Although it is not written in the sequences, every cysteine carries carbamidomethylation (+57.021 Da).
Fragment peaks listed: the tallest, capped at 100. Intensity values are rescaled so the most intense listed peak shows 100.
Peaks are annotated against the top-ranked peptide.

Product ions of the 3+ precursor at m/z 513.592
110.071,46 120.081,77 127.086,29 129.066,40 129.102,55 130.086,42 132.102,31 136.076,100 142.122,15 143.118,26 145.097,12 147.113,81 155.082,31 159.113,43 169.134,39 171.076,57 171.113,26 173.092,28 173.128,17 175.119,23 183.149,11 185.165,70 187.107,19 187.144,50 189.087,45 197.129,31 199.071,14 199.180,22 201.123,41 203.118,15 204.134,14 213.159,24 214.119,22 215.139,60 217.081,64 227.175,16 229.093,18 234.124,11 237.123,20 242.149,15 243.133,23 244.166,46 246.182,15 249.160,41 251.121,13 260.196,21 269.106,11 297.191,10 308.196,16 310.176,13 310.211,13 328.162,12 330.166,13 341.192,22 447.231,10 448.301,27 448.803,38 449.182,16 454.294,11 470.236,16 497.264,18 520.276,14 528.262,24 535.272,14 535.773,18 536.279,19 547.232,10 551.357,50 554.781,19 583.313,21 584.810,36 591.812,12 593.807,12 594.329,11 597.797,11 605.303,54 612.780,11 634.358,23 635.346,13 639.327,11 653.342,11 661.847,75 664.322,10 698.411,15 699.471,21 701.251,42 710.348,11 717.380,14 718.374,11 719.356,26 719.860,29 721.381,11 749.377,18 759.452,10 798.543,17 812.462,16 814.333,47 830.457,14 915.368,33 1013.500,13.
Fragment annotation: y1 +K at 147.113 | y2 +Y at 310.176 | y3 +H at 447.231 | y5 +NR at 717.380 | y6 +L at 830.457 | y7^2 +Y at 497.264 | y8^2 +D at 554.781 | y9^2 +T at 605.303 | y10^2 +L at 661.847 | y11^2 +D at 719.356 | b2 +TD at 217.081 | b3 +L at 330.166 | y1-H2O at 129.102 | y1-NH3 at 130.086 | y10-NH3^2 at 653.342 | y11-H2O^2 at 710.348 | b2-H2O at 199.071 | a2 at 189.087 | imm H at 110.071 | imm Y at 136.076 | y11^2 iso1 at 719.860
Candidate: TDLTDYLNRHYK (secure)
Theoretical neutral mass: 1537.7525 Da; Share of listed intensity explained: 29%; Backbone bonds with an ion: 10 of 11; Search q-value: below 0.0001; Source protein: Cytochrome b-c1 complex subunit 1, mitochondrial (Uqcrc1, Q9CZ13); Precursor neutral mass: 1537.754 Da

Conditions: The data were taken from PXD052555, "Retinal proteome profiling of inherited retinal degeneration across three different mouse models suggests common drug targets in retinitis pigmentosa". The sample originates from Mus musculus. Experimental condition: material: retina; genotype: Pde6b rd10 homozygous; health: retinitis pigmentosa model; time: postnatal day 38; setting: dark rearing to postnatal day 28, then cyclic light rearing for 9 days; sex: male. The sample was digested using trypsin. Acquisition details: instrument Q Exactive, fragmentation HCD.